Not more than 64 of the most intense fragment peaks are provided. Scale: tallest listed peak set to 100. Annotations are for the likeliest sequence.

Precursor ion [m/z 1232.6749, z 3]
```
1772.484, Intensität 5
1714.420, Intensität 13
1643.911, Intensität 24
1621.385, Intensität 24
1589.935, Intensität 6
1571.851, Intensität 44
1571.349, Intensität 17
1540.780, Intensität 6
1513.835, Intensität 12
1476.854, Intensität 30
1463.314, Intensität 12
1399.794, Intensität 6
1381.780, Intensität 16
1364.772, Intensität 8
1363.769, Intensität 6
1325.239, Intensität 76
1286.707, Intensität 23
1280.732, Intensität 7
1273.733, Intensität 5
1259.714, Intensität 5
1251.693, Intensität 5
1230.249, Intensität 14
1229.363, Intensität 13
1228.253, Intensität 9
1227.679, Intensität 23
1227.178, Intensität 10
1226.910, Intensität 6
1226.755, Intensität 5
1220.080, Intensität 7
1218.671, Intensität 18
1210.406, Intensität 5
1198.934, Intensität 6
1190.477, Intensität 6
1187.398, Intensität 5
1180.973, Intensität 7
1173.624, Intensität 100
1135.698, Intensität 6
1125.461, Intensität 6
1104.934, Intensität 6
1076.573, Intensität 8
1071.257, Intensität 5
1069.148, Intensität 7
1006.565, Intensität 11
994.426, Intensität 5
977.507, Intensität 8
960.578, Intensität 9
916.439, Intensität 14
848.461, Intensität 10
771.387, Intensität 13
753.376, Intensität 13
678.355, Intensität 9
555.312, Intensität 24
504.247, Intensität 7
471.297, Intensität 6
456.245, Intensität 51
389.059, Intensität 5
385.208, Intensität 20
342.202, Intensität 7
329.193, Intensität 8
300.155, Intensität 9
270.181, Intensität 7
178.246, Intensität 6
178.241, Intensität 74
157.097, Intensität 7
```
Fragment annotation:
ion	m/z
b1	157.097
b2	270.181
LDA internal	300.155
y3	329.193
b3	385.208
b4	456.245
PFLL internal	471.297
b5	555.312
y6	678.355
b7-H2O	753.376
b7	771.387
y8	848.461
b8-H2O	916.439
y9	977.507
y10	1076.573
y11	1173.624
y22-NH3++	1218.671
y22++	1227.178
y22++ isotope	1227.679
y12	1286.707
y24++	1325.239
y25++	1381.780
y13	1399.794
y26++	1463.314
y27++	1513.835
y28++	1571.349
y28++ isotope	1571.851
y15	1643.911
Peptide candidates:
1. (carb)-LLDAVDTYIPVPARDLEKPFLLPVEAVYSVPGR (0.90)
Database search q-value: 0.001
Species: Homo sapiens
Residues whose order the peaks leave open: P10-V11, P12-K18, P19-F20, A26-V27, Y28-V30, P31-R33

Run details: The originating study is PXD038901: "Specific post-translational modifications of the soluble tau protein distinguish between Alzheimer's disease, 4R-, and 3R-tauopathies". Sample from Homo sapiens. Sample details: material: post mortem brain cortex. Proteins were subjected to digestion with trypsin. Mass spectrometer Orbitrap Fusion Lumos, fragmentation HCD.